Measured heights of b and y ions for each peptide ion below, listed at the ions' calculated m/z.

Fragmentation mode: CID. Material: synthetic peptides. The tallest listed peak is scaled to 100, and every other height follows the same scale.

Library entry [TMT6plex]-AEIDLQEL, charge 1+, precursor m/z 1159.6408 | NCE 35
430.25 = 17% = b(2),
543.33 = 14% = b(3),
658.36 = 100% = b(4),
771.45 = 41% = b(5),
899.50 = 70% = b(6),
1028.55 = 86% = b(7)

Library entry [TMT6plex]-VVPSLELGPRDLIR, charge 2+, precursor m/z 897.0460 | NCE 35
329.24 = 78% = b(1),
401.29 = 75% = y(3),
428.31 = 100% = b(2),
470.29 = 6% = y(8) 2+,
516.31 = 22% = y(4),
525.36 = 6% = b(3),
591.35 = 6% = y(10) 2+,
612.39 = 14% = b(4),
634.87 = 6% = y(11) 2+,
639.39 = 8% = b(10) 2+,
672.42 = 3% = y(5),
683.40 = 42% = y(12) 2+,
696.91 = 25% = b(11) 2+,
725.48 = 19% = b(5),
732.93 = 31% = y(13) 2+,
753.45 = 19% = b(12) 2+,
769.47 = 17% = y(6),
809.99 = 69% = b(13) 2+,
826.49 = 31% = y(7),
854.52 = 100% = b(6),
939.57 = 58% = y(8),
967.60 = 25% = b(7),
1024.62 = 17% = b(8),
1068.62 = 6% = y(9),
1121.68 = 6% = b(9),
1181.70 = 6% = y(10),
1268.73 = 6% = y(11),
1277.78 = 19% = b(10),
1365.78 = 53% = y(12),
1392.80 = 97% = b(11),
1464.85 = 14% = y(13),
1505.89 = 8% = b(12),
1618.97 = 44% = b(13)

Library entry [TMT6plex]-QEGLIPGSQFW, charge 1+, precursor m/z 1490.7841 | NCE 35
487.27 = 8% = b(2),
544.29 = 17% = b(3),
657.38 = 44% = b(4),
721.33 = 18% = y(6),
770.46 = 100% = b(5),
834.41 = 3% = y(7),
867.51 = 1% = b(6),
924.54 = 3% = b(7),
1011.57 = 5% = b(8),
1133.56 = 1% = y(10),
1139.63 = 12% = b(9),
1286.69 = 27% = b(10)

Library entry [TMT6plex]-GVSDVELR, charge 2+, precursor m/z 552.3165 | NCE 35
175.12 = 8% = y(1),
287.19 = 2% = b(1),
288.20 = 83% = y(2),
386.26 = 5% = b(2),
417.25 = 1% = y(3),
473.29 = 3% = b(3),
516.31 = 77% = y(4),
588.32 = 94% = b(4),
631.34 = 1% = y(5),
687.39 = 11% = b(5),
718.37 = 3% = y(6),
816.43 = 100% = b(6),
817.44 = 41% = y(7),
929.51 = 11% = b(7)

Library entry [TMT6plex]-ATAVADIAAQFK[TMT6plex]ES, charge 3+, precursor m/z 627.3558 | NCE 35
235.09 = 2% = y(2),
301.21 = 1% = b(1),
434.24 = 5% = y(5) 2+,
469.76 = 6% = y(6) 2+,
473.29 = 2% = b(3),
505.28 = 8% = y(7) 2+,
561.82 = 8% = y(8) 2+,
572.36 = 6% = b(4),
592.35 = 100% = y(3),
619.33 = 9% = y(9) 2+,
643.40 = 1% = b(5),
704.39 = 2% = y(11) 2+,
739.42 = 18% = y(4),
758.42 = 9% = b(6),
823.49 = 28% = b(12) 2+,
867.48 = 8% = y(5),
871.51 = 7% = b(7),
888.01 = 1% = b(13) 2+,
938.51 = 5% = y(6),
942.55 = 5% = b(8),
1009.55 = 2% = y(7),
1013.58 = 4% = b(9)

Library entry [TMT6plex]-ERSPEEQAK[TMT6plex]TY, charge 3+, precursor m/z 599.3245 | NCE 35
182.08 = 5% = y(1),
258.16 = 29% = b(2) 2+,
283.13 = 8% = y(2),
301.68 = 13% = b(3) 2+,
320.70 = 1% = y(3) 2+,
350.20 = 5% = b(4) 2+,
356.22 = 7% = y(4) 2+,
359.21 = 11% = b(1),
414.72 = 46% = b(5) 2+,
420.24 = 3% = y(5) 2+,
479.25 = 100% = b(6) 2+,
484.77 = 9% = y(6) 2+,
515.31 = 7% = b(2),
543.27 = 49% = b(7) 2+,
549.29 = 17% = y(7) 2+,
578.79 = 55% = b(8) 2+,
602.35 = 1% = b(3),
640.39 = 31% = y(3),
641.33 = 14% = y(9) 2+,
699.40 = 5% = b(4),
711.42 = 46% = y(4),
719.38 = 32% = y(10) 2+,
757.42 = 16% = b(9) 2+,
807.95 = 3% = b(10) 2+,
828.44 = 8% = b(5),
839.48 = 39% = y(5),
957.48 = 8% = b(6),
968.53 = 20% = y(6),
1085.54 = 2% = b(7),
1156.58 = 3% = b(8),
1194.62 = 10% = y(8),
1281.65 = 3% = y(9)

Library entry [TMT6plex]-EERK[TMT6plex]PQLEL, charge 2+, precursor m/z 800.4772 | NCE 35
359.21 = 12% = b(1),
478.80 = 2% = y(6) 2+,
488.26 = 18% = b(2),
501.31 = 17% = b(4) 2+,
549.84 = 4% = b(5) 2+,
556.85 = 49% = y(7) 2+,
599.34 = 19% = y(5),
613.87 = 59% = b(6) 2+,
621.37 = 66% = y(8) 2+,
644.36 = 14% = b(3),
670.41 = 54% = b(7) 2+,
734.93 = 100% = b(8) 2+,
956.60 = 19% = y(6),
1001.61 = 14% = b(4),
1112.70 = 16% = y(7),
1226.73 = 2% = b(6),
1241.74 = 13% = y(8)

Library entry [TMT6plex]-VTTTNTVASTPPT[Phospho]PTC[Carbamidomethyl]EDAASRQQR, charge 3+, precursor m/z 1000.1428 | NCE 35
329.24 = 1% = b(1),
408.73 = 14% = y(7) 2+,
430.29 = 1% = b(2),
431.24 = 1% = y(3),
466.24 = 4% = y(8) 2+,
531.33 = 2% = b(3),
610.78 = 5% = y(10) 2+,
632.38 = 1% = b(4),
661.30 = 2% = y(11) 2+,
709.83 = 100% = y(12) 2+,
746.42 = 1% = b(5),
800.33 = 2% = y(13) 2+,
816.44 = 5% = y(7),
847.47 = 3% = b(6),
848.86 = 17% = y(14) 2+,
897.39 = 17% = y(15) 2+,
931.47 = 2% = y(8),
946.54 = 9% = b(7),
947.91 = 6% = y(16) 2+,
991.43 = 1% = y(17) 2+,
1017.58 = 6% = b(8),
1104.61 = 4% = b(9),
1205.66 = 12% = b(10),
1285.07 = 1% = y(23) 2+,
1335.59 = 4% = y(24) 2+,
1412.65 = 2% = b(24) 2+

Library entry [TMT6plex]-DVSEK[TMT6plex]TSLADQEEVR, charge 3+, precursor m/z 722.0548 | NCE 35
274.19 = 12% = y(2),
345.20 = 7% = b(1),
403.23 = 3% = y(3),
444.27 = 3% = b(2),
509.30 = 6% = b(5) 2+,
531.30 = 2% = b(3),
532.27 = 1% = y(4),
559.83 = 6% = b(6) 2+,
603.34 = 7% = b(7) 2+,
660.34 = 48% = b(4),
695.40 = 14% = b(9) 2+,
752.91 = 100% = y(11) 2+,
775.36 = 3% = y(6),
817.43 = 13% = y(12) 2+,
846.40 = 7% = y(7),
860.95 = 6% = y(13) 2+,
881.47 = 24% = b(12) 2+,
910.48 = 16% = y(14) 2+,
945.99 = 60% = b(13) 2+,
959.48 = 5% = y(8),
995.52 = 13% = b(14) 2+,
1046.51 = 4% = y(9),
1147.56 = 3% = y(10)

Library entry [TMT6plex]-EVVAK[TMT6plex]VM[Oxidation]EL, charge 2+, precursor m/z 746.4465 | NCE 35
359.21 = 43% = b(1),
458.28 = 29% = b(2),
493.33 = 57% = b(5) 2+,
542.86 = 57% = b(6) 2+,
557.35 = 43% = b(3),
616.38 = 43% = b(7) 2+,
628.39 = 29% = b(4),
680.90 = 100% = b(8) 2+,
935.54 = 29% = y(6),
1034.61 = 29% = y(7),
1133.68 = 14% = y(8)